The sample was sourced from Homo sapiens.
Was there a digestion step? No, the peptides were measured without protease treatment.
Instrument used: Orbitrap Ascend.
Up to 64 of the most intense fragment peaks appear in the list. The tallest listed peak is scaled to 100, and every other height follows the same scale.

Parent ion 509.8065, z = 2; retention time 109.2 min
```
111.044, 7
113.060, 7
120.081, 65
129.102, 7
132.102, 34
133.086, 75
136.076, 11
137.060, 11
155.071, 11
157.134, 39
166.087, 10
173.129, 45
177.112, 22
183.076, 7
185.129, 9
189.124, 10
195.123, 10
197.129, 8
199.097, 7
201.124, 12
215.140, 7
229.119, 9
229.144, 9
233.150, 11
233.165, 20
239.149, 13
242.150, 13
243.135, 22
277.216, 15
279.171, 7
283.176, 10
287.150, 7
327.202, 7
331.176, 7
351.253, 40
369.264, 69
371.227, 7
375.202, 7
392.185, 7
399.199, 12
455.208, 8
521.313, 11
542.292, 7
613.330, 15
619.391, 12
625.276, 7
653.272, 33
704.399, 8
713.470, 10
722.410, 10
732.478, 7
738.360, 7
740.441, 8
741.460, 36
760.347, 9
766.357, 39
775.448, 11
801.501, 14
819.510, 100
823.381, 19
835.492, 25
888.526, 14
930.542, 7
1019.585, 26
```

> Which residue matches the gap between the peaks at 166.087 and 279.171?
A residue mass of 113.084, that of leucine or isoleucine (L/I), matches the observed gap of 113.084.

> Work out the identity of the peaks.
y1 +F (166.087); y2 +L (279.171); y5 +LRA (619.391); y6 +L (732.478); y7 +S (819.510); b7 (740.441); y7-H2O (801.501); y8-NH3 (930.542); b2-NH3 (183.076); imm(F) (120.081)

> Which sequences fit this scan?
AQSLLRALF [secure]

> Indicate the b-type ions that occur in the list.
b7.

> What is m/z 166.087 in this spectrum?
m/z: 166.087 | Ion: y1 | Description: the last residue (F), charge 1+

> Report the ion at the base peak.
The peak at m/z 819.510 is the ion y7, which here means the last 7 residues (SLLRALF), charge 1+.

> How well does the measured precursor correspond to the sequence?
Calculation gives m/z 509.8058, hence an error of +1.3 ppm.